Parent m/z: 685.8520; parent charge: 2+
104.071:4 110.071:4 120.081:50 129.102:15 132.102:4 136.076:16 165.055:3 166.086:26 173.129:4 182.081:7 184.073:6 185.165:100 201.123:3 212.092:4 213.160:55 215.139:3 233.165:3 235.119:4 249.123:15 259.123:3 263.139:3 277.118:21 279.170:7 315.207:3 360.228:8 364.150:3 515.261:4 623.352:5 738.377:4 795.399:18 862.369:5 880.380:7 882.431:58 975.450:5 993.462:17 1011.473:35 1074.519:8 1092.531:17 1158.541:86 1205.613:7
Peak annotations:
y1 +F 166.086
y2 +I 279.170
y5 +RTS 623.352
y6 +D 738.377
y7 +G 795.399
y8 +S 882.431
y9 +E 1011.473
y10 +F 1158.541
b2 +VI 213.160
b3 +F 360.228
b10 1092.531
b11 +I 1205.613
y9-H2O 993.462
b10-H2O 1074.519
a2 185.165
SI-CO internal 173.129
SI internal 201.123
FE-CO internal 249.123
FE internal 277.118
FES internal 364.150
imm F 120.081
Best match: VIFESGDRTSIF
Assignment confidence: near certain
Molecular formula: C62H95N15O20; Precursor mass error: +1.2 ppm; Protein's organism: Homo sapiens; Precursor neutral mass: 1369.689 Da; Residues the ladder does not order: V1-I2, R8-S10

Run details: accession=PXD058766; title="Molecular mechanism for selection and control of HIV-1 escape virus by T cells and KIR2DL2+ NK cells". Species listed for the study: Homo sapiens and Human immunodeficiency virus 1. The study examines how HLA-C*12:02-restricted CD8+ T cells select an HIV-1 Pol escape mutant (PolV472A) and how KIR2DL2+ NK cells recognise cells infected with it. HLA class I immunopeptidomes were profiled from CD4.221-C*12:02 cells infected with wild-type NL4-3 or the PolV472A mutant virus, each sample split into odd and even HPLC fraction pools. Conditions of this sample: strain: CD4.221-C*12:02; material: B lymphoblastoid cells; treatment: HIV-1 NL4-3 PolV472A infection; genotype: virus Pol V472A mutant; time: 3 days post infection; extract: HLA class I peptides (W6/32 immunoprecipitation); fraction: odd fraction pool. Enzyme field: none; sample not digested. MS/MS acquired on Q Exactive HF.